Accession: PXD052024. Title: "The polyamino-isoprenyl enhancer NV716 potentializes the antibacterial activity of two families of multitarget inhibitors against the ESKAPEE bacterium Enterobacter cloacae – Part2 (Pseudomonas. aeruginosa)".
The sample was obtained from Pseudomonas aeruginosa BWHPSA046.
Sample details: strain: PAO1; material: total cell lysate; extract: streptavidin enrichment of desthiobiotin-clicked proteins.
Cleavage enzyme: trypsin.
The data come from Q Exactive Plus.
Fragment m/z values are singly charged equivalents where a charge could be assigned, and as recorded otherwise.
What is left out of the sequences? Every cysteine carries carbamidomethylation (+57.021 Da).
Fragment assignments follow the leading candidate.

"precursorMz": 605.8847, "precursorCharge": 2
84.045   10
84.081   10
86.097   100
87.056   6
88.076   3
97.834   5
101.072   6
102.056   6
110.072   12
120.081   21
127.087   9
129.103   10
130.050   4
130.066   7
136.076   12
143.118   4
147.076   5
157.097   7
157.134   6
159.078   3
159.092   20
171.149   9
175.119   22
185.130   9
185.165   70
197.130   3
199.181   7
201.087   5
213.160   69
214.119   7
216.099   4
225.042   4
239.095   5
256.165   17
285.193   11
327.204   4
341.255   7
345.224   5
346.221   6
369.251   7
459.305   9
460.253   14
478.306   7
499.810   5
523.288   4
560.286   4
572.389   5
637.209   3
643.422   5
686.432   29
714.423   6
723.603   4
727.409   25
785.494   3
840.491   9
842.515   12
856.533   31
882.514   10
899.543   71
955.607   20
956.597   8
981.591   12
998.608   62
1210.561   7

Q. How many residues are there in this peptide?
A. Peptide length = 11 residues.

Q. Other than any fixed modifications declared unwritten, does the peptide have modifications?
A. Reportable modification: yes; carbamylation on K10.

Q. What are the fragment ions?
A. 175.119 -> y1 | 346.221 -> y2 | 459.305 -> y3 | 572.389 -> y4 | 686.432 -> y5 | 785.494 -> y6 | 842.515 -> y7 | 899.543 -> y8 | 998.608 -> y9 | 499.810 -> y9²⁺ | 213.160 -> b2 | 369.251 -> b4 | 882.514 -> y8-NH3 | 981.591 -> y9-NH3 | 185.165 -> a2 | 341.255 -> a4 | 129.103 -> VG-CO internal | 157.097 -> VG internal | 214.119 -> VN internal | 256.165 -> VVG internal | 285.193 -> IK(+43.01) internal | 327.204 -> VNL internal | 86.097 -> imm(L/I) | 87.056 -> imm(N)

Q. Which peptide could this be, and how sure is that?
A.
  LVVGGVNLIK(+43.01)R - good, 90%

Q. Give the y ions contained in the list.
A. y1, y2, y3, y4, y5, y6, y7, y8 and y9.

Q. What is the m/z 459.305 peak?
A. m/z: 459.305 | Ion: y3 | Description: the last 3 residues (IKR), charge 1+

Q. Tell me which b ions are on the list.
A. b2 and b4.

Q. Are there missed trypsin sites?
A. Missed sites: 0.